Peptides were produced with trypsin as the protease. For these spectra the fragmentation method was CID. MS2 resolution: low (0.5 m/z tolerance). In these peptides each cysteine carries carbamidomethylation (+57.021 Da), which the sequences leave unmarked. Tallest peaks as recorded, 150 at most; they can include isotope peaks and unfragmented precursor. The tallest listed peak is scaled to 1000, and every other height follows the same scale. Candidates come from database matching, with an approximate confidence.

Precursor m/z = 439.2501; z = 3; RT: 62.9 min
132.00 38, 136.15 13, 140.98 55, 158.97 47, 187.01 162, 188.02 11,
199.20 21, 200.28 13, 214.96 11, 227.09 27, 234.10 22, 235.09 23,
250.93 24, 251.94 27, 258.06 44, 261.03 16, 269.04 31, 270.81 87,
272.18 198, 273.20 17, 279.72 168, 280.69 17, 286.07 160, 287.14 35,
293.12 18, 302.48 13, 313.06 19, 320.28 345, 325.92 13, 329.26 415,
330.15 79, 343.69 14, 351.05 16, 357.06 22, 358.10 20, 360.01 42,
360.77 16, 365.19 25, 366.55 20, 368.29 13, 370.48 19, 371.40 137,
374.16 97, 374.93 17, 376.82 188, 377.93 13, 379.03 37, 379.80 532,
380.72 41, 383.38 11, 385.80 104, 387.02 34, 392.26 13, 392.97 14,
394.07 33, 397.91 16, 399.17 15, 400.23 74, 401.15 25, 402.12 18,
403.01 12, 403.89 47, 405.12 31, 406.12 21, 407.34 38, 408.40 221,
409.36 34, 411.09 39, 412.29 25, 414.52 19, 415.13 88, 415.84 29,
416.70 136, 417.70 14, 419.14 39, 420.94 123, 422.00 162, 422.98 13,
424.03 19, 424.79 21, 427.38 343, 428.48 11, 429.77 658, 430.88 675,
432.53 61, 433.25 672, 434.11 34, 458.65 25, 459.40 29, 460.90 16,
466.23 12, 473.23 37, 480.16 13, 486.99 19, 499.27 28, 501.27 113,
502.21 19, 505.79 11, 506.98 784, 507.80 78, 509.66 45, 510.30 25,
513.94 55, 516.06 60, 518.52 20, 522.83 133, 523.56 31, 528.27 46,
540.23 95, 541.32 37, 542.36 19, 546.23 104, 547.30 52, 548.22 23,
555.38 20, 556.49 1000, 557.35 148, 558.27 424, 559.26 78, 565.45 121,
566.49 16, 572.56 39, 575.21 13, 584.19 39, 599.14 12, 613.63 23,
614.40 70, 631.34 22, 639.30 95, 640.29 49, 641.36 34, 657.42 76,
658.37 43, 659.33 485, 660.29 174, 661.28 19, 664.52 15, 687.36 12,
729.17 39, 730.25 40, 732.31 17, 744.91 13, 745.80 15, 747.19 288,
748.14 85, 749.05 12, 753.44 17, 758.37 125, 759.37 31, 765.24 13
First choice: ADVFLLVGTQPR (confidence 99%)
Molecular formula: C60H98N16O17
Theoretical neutral mass: 1314.7296 Da
Precursor error: -0.8 ppm
Matched intensity: 35%
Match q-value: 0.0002
Ion assignments: b2 at 187.01 | a3 at 258.06 | y2 at 272.18 | y5^2+ at 279.72 | b3 at 286.07 | y6^2+ at 329.26 | y7-H2O^2+ at 376.82 | b7^2+ at 379.80 | y7^2+ at 385.80 | y3 at 400.23 | y3 isotope at 401.15 | b8^2+ at 408.40 | b4-H2O at 415.13 | y4 at 501.27 | y4 isotope at 502.21 | b10^2+ at 522.83 | b5-H2O at 528.27 | y5-H2O at 540.23 | b5 at 546.23 | y5 at 558.27 | y5 isotope at 559.26 | y10^2+ at 565.45 | y6-H2O at 639.30 | y6 at 657.42 | y6 isotope at 658.37 | b6 at 659.33 | b6 isotope at 660.29 | b7 at 758.37 | b7 isotope at 759.37